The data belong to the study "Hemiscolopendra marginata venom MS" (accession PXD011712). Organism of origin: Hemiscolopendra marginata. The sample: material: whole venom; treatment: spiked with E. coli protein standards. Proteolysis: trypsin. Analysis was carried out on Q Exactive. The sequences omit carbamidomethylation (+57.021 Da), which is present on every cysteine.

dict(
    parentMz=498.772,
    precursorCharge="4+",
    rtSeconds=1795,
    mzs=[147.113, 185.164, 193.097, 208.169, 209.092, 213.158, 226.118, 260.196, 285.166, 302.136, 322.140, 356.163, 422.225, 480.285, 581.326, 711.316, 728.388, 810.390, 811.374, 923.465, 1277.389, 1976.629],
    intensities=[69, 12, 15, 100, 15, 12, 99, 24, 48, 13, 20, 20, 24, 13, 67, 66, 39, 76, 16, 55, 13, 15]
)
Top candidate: RQHSSDVIVNKFTGYLK
Conf.: very high
PTMs: none
Molecular formula: C89H142N26O26
Explained intensity: 67%
Source protein: Venom protein (A0A646QDJ2)
Position in protein: 142-158
Order taken from the database: R1-Q2, S4-D6, V9-K11, G14-Y15
Marked peaks:
y1	147.113
y2	260.196
y4	480.285
y5	581.326
y6	728.388
b2	285.166
b3	422.225
b6	711.316
b6²⁺	356.163
b7	810.390
b8	923.465
int. VI-CO	185.164
int. VI	213.158
int. SDV	302.136
int. TGY	322.140